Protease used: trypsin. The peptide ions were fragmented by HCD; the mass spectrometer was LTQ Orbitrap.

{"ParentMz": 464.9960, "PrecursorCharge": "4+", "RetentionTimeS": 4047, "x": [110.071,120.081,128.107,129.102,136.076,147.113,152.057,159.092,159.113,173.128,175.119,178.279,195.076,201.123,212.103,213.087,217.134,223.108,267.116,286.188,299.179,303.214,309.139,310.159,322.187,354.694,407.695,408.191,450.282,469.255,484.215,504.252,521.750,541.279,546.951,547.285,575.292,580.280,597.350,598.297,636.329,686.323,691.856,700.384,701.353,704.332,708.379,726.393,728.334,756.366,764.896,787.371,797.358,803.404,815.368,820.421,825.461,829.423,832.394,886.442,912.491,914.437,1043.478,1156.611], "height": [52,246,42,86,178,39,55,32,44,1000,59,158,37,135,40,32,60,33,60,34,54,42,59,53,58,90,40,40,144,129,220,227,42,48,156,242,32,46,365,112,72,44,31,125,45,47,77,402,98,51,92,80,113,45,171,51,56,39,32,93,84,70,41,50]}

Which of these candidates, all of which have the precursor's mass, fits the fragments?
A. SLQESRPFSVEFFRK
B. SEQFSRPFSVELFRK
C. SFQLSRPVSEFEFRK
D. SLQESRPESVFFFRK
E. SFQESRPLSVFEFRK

A

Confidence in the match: 99%
Assignments:
| m/z | ion |
|---|---|
| 120.081 | immonium F |
| 129.102 | y1-H2O+ |
| 147.113 | y1+ |
| 173.128 | a2+ |
| 201.123 | b2+ |
| 217.134 | y3-NH3++ |
| 286.188 | y2-NH3+ |
| 299.179 | y4++ |
| 303.214 | y2+ |
| 354.694 | y5-H2O++ |
| 450.282 | y3+ |
| 597.350 | y4+ |
| 700.384 | y11++ |
| 701.353 | b6+ |
| 708.379 | y5-H2O+ |
| 726.393 | y5+ |
| 764.896 | y12++ |
| 820.421 | y13-NH3++ |
| 825.461 | y6+ |
| 912.491 | y7+ |
| 1156.611 | y9+ |